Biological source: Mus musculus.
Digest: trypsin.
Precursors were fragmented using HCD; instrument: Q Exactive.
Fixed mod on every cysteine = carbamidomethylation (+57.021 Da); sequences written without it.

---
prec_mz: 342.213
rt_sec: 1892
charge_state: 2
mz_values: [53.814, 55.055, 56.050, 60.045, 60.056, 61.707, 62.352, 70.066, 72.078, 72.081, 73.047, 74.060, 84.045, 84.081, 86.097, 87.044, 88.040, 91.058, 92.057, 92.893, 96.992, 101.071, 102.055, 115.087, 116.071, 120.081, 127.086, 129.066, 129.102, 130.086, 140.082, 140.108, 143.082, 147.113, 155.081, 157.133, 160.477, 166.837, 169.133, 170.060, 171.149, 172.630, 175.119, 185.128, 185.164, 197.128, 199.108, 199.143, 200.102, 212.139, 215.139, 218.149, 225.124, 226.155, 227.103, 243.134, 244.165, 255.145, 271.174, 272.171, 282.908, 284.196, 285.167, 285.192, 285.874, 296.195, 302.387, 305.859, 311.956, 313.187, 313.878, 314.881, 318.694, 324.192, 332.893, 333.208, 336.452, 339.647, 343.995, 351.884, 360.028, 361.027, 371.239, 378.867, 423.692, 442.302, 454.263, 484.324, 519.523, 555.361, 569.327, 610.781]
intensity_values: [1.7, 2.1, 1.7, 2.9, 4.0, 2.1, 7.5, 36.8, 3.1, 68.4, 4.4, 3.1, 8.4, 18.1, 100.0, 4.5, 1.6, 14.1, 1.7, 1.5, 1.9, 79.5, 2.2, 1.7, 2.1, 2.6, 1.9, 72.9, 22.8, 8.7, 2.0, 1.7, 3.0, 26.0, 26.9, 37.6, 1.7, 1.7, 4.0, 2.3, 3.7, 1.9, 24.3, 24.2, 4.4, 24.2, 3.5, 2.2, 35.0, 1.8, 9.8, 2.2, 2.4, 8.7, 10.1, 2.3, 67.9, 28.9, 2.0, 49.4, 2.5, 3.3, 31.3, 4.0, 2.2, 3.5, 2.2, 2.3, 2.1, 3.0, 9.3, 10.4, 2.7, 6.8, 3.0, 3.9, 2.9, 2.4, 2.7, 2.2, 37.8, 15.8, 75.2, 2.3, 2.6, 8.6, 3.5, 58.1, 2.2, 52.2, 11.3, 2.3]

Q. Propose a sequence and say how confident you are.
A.
- GAALVPR (0.95)

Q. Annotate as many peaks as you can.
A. 86.097 Imm-L/I, 101.071 a2, 371.239 y3, 129.066 b2, 72.081 Imm-V, 484.324 y4, 555.361 y5, 272.171 y2, 157.133 int(AL-CO), 70.066 Imm-P, 200.102 b3, 255.145 y2-NH3, 175.119 y1, 185.128 int(AL), 197.128 int(VP), 285.192 a4, 169.133 int(VP-CO), 333.208 parent-H2O²⁺, 284.196 int(ALV), 313.187 b4, 143.082 int(AA), 115.087 int(AA-CO)

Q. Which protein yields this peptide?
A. Coronin-7 (Coro7, Q9D2V7), residues 311 to 317.

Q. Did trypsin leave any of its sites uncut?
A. None.

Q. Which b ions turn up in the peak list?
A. b2, b3 and b4.

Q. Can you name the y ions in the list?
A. y1, y2, y3, y4 and y5.